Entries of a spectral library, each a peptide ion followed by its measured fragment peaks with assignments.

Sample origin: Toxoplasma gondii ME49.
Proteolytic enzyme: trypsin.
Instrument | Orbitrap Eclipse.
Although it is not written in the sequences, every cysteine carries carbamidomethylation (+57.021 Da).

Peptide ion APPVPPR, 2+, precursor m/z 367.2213
70.065  63 = immonium P; 70.069  3; 72.080  14 = immonium V; 84.044  5; 84.080  31; 86.096  10; 87.055  2; 88.039  2; 98.060  2; 101.071  3
110.071  1; 115.087  2; 120.080  3; 122.081  2; 126.054  2; 129.101  14; 130.086  4; 132.076  2; 136.075  2; 141.102  41 = a2
147.112  7; 158.091  2 = y1-NH3; 169.097  17 = b2; 169.133  12 = int. PV-CO; 173.128  5; 175.118  16 = y1; 195.112  2 = int. PP; 197.128  8 = int. PV; 212.139  4; 226.155  4
234.144  2; 244.140  2; 244.165  23; 255.145  4 = y2-NH3; 263.102  2; 266.151  2 = b3; 272.171  9 = y2; 283.177  6 = y5(2+); 294.180  2 = int. PPV; 303.178  2
309.193  3; 329.231  2; 331.702  9 = y6(2+); 343.234  2; 351.215  3 = y3-H2O; 352.198  21 = y3-NH3; 357.225  2; 358.702  2; 369.225  34 = y3; 374.171  4
374.253  2; 416.265  2; 434.261  2; 445.247  2; 458.253  1; 459.251  3; 462.271  2 = b5; 468.293  7 = y4; 473.238  2; 485.284  2
490.265  2; 565.347  100 = y5; 605.330  3; 662.374  2
Conf.: firm

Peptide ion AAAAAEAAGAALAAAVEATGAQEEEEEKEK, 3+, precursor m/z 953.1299
143.081  23 = b2; 159.091  20; 169.097  16; 204.113  12; 214.119  49 = b3; 235.074  20; 240.134  15; 272.125  13 = int. AAE; 285.156  37 = b4; 298.212  12
315.146  22; 334.144  21; 343.160  12 = int. AAAE; 356.194  19 = b5; 369.252  18; 386.185  17; 413.217  12; 414.200  14; 455.260  16; 485.237  32 = b6
526.295  13; 556.278  22 = b7; 568.347  60; 684.335  11 = b9; 766.448  42; 825.444  12; 885.769  42; 916.433  27; 929.514  27; 931.445  12
960.451  12; 1016.485  16 = y19(2+); 1052.023  14 = y20(2+); 1054.530  17; 1116.048  21 = y22(2+); 1116.540  32 = y22(2+)+i; 1129.618  15; 1151.550  24 = y23(2+); 1152.590  16 = b15; 1168.560  14
1187.080  16 = y24(2+); 1187.578  28 = y24(2+)+i; 1225.592  100; 1244.656  23; 1251.607  13 = y25(2+); 1280.116  14; 1287.127  12 = y26(2+); 1287.600  14; 1296.590  75; 1305.589  31 = y11
1324.661  46; 1357.732  25; 1406.631  26 = y12; 1407.632  26 = y12+i; 1424.646  13; 1471.726  29; 1477.670  30 = y13; 1520.778  12; 1572.774  38; 1591.846  28
1606.715  39 = y14; 1705.787  25 = y15; 1776.806  24 = y16; 1847.851  15 = y17
Conf.: firm

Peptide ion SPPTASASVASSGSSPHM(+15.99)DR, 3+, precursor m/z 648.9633
136.076  28; 145.097  13 = int. TA-CO; 157.097  100 = a2; 173.092  12 = int. TA; 175.119  22 = y1; 181.098  8 = int. PT-H2O; 185.093  45 = b2; 199.108  10 = int. PT; 252.136  10; 336.153  21 = y5(2+)
339.169  10; 410.208  8; 423.238  17; 423.700  18; 437.184  9 = y3; 481.215  15; 495.213  10 = y9(2+); 497.240  8; 515.251  10 = int. PTASAS; 538.268  14
538.731  11 = y10(2+); 554.242  8; 562.748  41; 574.249  18 = y4; 587.608  10 = y18(3+); 596.305  9; 600.298  12; 607.301  20 = y5-CH4SO; 612.307  9 = b7; 613.273  24
613.955  10; 619.957  35 = y19(3+); 631.286  9; 639.794  19; 640.287  24; 667.321  9; 671.301  46 = y5; 675.330  17; 681.324  8 = b8-H2O; 699.338  8 = b8
709.405  13; 746.337  8 = y15(2+); 758.334  18 = y6; 781.376  9; 781.856  8 = y16(2+); 832.382  12 = y17(2+); 838.391  19 = y8-CH4SO; 845.369  17 = y7; 846.393  39; 848.908  21 = y18-CH4SO(2+)
871.903  9 = y18-H2O(2+); 880.908  64 = y18(2+); 902.389  37 = y8; 925.424  19 = y9-CH4SO; 961.424  41; 989.422  35 = y9; 1012.456  32 = y10-CH4SO; 1076.455  65 = y10; 1083.495  33 = y11-CH4SO; 1124.490  31
1147.493  60 = y11; 1246.566  18 = y12; 1269.599  12 = y13-CH4SO; 1333.602  26 = y13
Conf.: firm

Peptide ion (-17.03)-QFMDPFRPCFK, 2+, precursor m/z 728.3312
104.052  11 = immonium M; 120.081  16 = immonium F; 129.102  5 = y1-H2O; 130.086  4 = y1-NH3; 136.075  7; 147.113  7 = y1; 181.497  5; 185.164  6; 213.159  9; 217.133  3
231.113  3 = a2; 247.075  6 = int. MD; 249.159  3; 277.155  3 = y2-NH3; 282.144  4; 294.182  8 = y2; 353.219  5; 363.203  3; 381.215  6; 384.193  4
390.149  9 = b3; 401.229  8 = int. PFR; 459.172  5; 467.238  3; 467.735  3 = y7-NH3(2+); 476.249  100 = y7(2+); 505.177  4 = b4; 512.246  4; 516.274  3; 533.761  6 = y8(2+)
544.278  5; 551.267  13 = y4; 566.372  3; 572.810  7; 599.286  4 = y9(2+); 627.314  6; 658.315  4 = int. PFRPC; 684.346  3; 692.342  4; 707.366  7 = y5
710.349  17; 777.386  5; 805.385  6 = int. PFRPCF; 823.394  6; 839.400  3; 854.433  9 = y6; 888.447  4; 889.448  4; 905.400  16 = b7; 917.481  3
918.456  3; 934.469  5 = y7-NH3; 940.445  4; 951.489  49 = y7; 1023.531  4; 1031.557  3; 1047.554  4; 1066.522  11 = y8; 1134.490  3 = a9; 1144.610  15
1162.483  7 = b9; 1179.618  3; 1281.568  6; 1309.553  4 = b10
Conf.: firm

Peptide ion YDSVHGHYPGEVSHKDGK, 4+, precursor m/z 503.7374
110.071  14 = immonium H; 119.049  6; 129.102  14 = y1-H2O; 136.075  100 = immonium Y; 155.081  4 = int. PG; 159.113  4; 175.119  6; 195.088  8 = int. HG; 204.134  17 = y2; 233.092  11
251.103  12 = a2; 279.098  9 = b2; 284.125  10 = int. PGE; 301.130  4 = int. HY; 313.166  7; 319.162  7 = y3; 351.849  4 = y10(3+); 352.184  5 = y10(3+)+i; 358.152  5 = int. GHY; 384.676  6
398.674  5 = b7(2+); 439.197  4 = int. DSVH; 447.257  8 = y4; 448.217  5; 466.208  6; 468.221  3 = int. SHKD; 478.745  5 = y9(2+); 486.240  4; 490.252  4; 494.748  33
496.215  4; 510.915  4; 516.585  11 = y14(3+); 516.920  11 = y14(3+)+i; 518.261  11 = y10-H2O(2+); 527.272  34 = y10(2+); 540.233  4; 563.244  6; 578.618  7 = y16(3+); 584.317  8 = y5
605.283  5; 608.802  5 = y11(2+); 610.958  6; 616.962  10 = y17(3+); 617.295  17 = y17(3+)+i; 633.278  11; 653.332  5 = y6-H2O; 671.349  16 = y6; 676.329  16; 681.312  4
705.843  6 = y13(2+); 735.370  5; 765.866  5 = y14-NH3(2+); 768.345  11 = a7; 770.413  7 = y7; 774.373  4 = y14(2+); 774.877  5 = y14(2+)+i; 778.331  6 = b7-H2O; 779.322  6; 796.340  20 = b7
850.414  7; 899.458  4 = y8; 956.480  10 = y9; 1053.536  13 = y10
Conf.: firm